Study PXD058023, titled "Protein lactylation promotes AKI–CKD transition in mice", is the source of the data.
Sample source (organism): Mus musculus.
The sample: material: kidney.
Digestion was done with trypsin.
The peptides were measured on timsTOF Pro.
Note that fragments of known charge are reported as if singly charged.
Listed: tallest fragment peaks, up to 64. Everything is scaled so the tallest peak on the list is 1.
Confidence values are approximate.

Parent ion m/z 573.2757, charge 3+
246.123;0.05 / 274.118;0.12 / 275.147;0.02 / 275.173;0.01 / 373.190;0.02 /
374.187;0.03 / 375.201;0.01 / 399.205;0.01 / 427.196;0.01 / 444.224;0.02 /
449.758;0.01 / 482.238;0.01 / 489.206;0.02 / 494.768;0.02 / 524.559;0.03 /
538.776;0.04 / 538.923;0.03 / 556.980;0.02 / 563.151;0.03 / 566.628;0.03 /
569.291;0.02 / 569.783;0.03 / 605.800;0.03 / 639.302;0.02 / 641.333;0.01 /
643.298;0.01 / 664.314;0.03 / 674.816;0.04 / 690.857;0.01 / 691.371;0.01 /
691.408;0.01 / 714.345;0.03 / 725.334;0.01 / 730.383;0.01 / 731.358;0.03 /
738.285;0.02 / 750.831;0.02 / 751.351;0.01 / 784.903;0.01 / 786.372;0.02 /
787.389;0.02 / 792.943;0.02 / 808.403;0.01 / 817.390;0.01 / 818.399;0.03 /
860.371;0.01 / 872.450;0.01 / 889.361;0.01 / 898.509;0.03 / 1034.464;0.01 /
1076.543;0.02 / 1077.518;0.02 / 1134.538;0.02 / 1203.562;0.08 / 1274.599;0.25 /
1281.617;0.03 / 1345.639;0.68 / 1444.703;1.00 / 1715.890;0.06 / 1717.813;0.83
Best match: SWVAAEK[hydroxyisobutyryl]M[Oxidation]YHTHR
Probability correct: 35%
Fragment ions: y6 860.371 | y8 1203.562 | y9 1274.599 | y10 1345.639 | y11 1444.703 | y11 3+ 482.238 | b2 274.118 | b3 373.190 | b4 444.224 | y10-H2O 2+ 664.314 | y11-NH3 2+ 714.345 | a2 246.123 | precursor 1717.813